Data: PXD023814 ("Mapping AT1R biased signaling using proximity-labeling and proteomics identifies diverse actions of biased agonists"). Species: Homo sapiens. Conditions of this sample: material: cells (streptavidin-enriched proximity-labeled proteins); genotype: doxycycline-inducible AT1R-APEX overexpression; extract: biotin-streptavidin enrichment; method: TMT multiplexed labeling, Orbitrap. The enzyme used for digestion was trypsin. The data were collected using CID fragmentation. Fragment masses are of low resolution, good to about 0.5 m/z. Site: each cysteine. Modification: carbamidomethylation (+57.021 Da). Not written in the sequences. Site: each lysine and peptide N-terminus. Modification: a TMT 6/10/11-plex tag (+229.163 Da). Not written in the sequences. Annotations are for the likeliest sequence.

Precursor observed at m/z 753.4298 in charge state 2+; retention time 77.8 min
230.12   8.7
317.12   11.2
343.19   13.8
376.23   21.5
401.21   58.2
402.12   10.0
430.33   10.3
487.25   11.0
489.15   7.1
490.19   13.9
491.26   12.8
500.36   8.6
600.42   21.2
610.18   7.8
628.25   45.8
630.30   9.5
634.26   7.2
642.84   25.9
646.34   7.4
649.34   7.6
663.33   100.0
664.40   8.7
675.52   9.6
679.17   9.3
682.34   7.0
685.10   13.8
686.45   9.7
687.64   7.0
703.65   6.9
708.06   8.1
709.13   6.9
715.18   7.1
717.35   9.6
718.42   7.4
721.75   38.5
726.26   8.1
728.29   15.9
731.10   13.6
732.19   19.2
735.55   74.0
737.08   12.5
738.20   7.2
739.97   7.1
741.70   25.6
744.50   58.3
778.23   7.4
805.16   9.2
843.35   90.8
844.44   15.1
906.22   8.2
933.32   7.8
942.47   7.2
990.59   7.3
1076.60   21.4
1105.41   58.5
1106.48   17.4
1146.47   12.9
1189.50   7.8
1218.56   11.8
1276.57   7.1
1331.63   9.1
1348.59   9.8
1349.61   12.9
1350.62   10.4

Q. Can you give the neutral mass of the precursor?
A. From (m/z − 1.00728) × 2 we get 1504.845 Da.

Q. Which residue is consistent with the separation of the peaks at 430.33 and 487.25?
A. For a gap of 56.92, the match is glycine (G), with residue mass 57.02.

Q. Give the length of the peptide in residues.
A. Peptide length = 11 residues.

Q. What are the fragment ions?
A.
y3 401.21
y5 663.33
y6 778.23
y7 906.22
y9 1076.60
y10 1189.50
b1 317.12
b2 430.33
b3 487.25
b4 600.42
b5 728.29
b6 843.35
b7 990.59
b8 1105.41
b9 1218.56
b10 1331.63
y5-NH3 646.34
parent-H2O²⁺ 744.50
y5 isotope 664.40
b6 isotope 844.44
b8 isotope 1106.48

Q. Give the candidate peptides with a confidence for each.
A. SLGLQDFDLLR (99%)

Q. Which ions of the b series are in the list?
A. b1, b2, b3, b4, b5, b6, b7, b8, b9 and b10.

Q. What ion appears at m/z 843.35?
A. The peak at m/z 843.35 is the ion b6, which here means the first 6 residues (SLGLQD), charge 1+.

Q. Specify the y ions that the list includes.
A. y3, y5, y6, y7, y9 and y10.

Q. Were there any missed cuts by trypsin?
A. It has none.